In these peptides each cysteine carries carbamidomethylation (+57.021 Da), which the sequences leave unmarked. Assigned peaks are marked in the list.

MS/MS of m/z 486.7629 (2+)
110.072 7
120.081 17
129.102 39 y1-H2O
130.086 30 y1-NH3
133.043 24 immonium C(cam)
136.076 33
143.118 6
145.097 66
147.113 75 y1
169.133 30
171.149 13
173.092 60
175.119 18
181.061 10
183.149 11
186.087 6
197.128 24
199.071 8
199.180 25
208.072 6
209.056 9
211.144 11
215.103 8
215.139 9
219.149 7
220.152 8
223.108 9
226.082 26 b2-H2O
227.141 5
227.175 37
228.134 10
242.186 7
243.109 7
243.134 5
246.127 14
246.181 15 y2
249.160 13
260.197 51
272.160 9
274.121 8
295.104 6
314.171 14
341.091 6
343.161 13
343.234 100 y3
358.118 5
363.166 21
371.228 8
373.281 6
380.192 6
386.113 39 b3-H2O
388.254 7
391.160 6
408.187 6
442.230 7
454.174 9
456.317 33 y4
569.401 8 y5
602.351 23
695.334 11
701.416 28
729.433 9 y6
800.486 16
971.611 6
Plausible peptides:
1. ENCLLPVK (confident, 99%)
Error: +0.3 ppm | Explained intensity: 34% | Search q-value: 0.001 | Measured neutral mass: 971.511 Da | Order not shown by the fragments: E1-N2

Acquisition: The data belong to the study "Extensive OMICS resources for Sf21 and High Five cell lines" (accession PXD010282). Organisms in this study: Spodoptera frugiperda and Trichoplusia ni. Recorded for this sample: strain: Sf21; material: cells; extract: tryptic peptides, high pH reversed-phase prefractionated; method: MaxQuant Andromeda peak list, HCD FTMS. Digested with trypsin. Multiply charged fragments may be listed at their singly charged m/z, since the data were charge-deconvoluted.